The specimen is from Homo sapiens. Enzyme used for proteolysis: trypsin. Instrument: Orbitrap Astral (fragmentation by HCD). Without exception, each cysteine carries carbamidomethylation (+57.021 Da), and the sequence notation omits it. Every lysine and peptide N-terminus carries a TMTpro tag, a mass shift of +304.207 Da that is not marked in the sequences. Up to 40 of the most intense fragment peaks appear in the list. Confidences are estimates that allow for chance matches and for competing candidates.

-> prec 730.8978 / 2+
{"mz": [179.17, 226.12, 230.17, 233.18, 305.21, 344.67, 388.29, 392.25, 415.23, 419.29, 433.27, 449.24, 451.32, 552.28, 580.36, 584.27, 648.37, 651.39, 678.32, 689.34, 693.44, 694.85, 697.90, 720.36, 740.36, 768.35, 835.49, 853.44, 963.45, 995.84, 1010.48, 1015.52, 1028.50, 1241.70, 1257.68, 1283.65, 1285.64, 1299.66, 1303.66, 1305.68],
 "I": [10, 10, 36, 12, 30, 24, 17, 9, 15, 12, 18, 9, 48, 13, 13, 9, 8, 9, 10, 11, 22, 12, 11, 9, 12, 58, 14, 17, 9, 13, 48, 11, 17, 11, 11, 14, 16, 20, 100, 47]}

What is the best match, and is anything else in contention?
SCSELEK [very high, 99%]

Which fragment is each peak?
{"y1": 451.32, "y2": 580.36, "y3": 693.44, "b2": 552.28, "b4": 768.35, "b6": 1010.48, "a4": 740.36, "intact tag": 305.21}

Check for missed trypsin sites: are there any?
Zero.